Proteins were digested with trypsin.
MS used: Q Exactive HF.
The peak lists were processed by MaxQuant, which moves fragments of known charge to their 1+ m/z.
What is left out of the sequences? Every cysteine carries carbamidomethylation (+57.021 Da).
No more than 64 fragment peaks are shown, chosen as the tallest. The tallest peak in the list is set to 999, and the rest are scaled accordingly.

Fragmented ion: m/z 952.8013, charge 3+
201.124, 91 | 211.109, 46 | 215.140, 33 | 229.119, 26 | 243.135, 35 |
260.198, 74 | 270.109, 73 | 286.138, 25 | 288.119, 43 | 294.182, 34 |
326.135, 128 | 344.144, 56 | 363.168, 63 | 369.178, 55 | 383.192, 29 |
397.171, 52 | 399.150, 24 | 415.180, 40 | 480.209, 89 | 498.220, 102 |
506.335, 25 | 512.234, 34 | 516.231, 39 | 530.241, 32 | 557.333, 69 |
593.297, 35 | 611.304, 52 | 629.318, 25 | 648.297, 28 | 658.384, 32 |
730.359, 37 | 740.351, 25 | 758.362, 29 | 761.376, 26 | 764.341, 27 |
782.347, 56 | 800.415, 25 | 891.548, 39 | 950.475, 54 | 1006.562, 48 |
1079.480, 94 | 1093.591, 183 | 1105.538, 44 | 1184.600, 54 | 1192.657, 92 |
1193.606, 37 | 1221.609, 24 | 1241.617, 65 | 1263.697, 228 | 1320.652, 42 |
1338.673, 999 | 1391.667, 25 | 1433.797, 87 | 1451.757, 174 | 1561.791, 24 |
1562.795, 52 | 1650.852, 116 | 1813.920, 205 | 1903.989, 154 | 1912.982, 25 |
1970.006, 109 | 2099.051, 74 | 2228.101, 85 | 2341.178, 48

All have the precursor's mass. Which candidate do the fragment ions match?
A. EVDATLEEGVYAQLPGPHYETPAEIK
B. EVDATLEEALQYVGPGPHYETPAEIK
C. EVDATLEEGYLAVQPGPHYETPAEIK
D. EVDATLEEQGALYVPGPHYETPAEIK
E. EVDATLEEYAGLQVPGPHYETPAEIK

Answer: A
Totals of matched b and y ions: 22 for A, 18 for B, 19 for C, 18 for D and 18 for E.

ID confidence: firm, 99%
Peak labels:
y2 +IK 260.198
y5 +PAE 557.333
y6 +T 658.384
y8 +YE 950.475
y10 +PH 1184.600
y11 +G 1241.617
y12 +P 1338.673
y13 +L 1451.757
y15 +AQ 1650.852
y16 +Y 1813.920
y17 +V 1912.982
y18 +G 1970.006
y19 +E 2099.051
y20 +E 2228.101
y21 +L 2341.178
y22++ +T 1221.609
b2 +EV 229.119
b3 +D 344.144
b4 +A 415.180
b5 +T 516.231
b6 +L 629.318
b7 +E 758.362
y12-H2O 1320.652
y14-H2O 1561.791
y14-NH3 1562.795
y20-H2O++ 1105.538
b2-H2O 211.109
b3-H2O 326.135
b4-H2O 397.171
b5-H2O 498.220
b6-H2O 611.304
b7-H2O 740.351
a2 201.124
a7 730.359
TL internal 215.140
LE internal 243.135
DAT-H2O internal 270.109
VDA internal 286.138
DAT internal 288.119
YAQ internal 363.168